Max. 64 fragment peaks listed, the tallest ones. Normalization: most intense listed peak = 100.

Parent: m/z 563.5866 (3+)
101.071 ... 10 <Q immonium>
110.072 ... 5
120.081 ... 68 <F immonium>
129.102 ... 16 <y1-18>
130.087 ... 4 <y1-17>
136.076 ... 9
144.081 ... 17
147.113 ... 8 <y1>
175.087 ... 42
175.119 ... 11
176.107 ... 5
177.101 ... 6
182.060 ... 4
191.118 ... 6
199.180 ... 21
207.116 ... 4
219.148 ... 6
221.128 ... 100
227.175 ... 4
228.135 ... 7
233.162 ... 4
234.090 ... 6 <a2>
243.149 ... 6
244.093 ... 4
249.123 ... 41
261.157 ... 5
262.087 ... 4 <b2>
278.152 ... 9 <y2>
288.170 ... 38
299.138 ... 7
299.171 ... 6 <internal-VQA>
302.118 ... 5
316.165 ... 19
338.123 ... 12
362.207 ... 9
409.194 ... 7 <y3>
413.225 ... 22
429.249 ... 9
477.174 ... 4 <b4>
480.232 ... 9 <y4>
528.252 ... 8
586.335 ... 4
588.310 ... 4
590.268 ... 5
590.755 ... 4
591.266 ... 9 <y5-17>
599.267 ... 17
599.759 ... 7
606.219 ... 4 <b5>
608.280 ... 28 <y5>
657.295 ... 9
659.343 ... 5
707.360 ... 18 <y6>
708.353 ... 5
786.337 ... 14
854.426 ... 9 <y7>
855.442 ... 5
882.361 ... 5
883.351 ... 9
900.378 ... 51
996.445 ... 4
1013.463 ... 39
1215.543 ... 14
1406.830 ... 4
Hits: {"SC[Propionamide]TNESAAFVQAMMK": 0.75, "something else": 0.25}
Measured neutral mass: 1687.738 Da

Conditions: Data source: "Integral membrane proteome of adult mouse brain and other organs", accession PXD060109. The sample analysed here came from Mus musculus. Sample details: genotype: wild type; material: heart; extract: integral membrane fraction (carbonate-extracted); time: adult. The digestion used trypsin.